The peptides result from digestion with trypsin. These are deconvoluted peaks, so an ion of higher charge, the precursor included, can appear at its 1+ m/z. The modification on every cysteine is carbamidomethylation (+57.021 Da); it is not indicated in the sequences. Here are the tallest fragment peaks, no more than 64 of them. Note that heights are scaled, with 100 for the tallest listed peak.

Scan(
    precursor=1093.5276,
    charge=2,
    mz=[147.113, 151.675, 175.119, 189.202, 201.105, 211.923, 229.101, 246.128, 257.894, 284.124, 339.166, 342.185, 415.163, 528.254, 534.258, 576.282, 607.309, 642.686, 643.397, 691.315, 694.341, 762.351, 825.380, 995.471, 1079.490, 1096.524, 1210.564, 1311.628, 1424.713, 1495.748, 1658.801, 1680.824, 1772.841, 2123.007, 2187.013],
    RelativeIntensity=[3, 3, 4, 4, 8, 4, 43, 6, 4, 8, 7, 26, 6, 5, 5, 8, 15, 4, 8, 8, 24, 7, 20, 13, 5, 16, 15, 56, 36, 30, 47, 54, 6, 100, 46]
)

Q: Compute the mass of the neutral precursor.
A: With 1.00728 as the proton mass, (m/z − 1.00728) × 2 = 2185.041 Da.

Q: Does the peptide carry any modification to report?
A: No modification to report.

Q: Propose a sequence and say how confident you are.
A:
1. GEPMIYALTNTGLMSGSQTSK, 0.99

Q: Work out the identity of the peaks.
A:
147.113 y1
201.105 PM-CO internal
229.101 PM internal
284.124 b3
342.185 PMI internal
415.163 b4
528.254 b5
607.309 y6
691.315 b6
694.341 y7
762.351 b7
825.380 y8
995.471 y10
1079.490 y11-NH3
1096.524 y11
1210.564 y12
1311.628 y13
1424.713 y14
1495.748 y15
1658.801 y16

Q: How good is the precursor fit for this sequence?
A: +0.5 ppm, based on a calculated m/z of 1093.5270.

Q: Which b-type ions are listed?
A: b3, b4, b5, b6 and b7.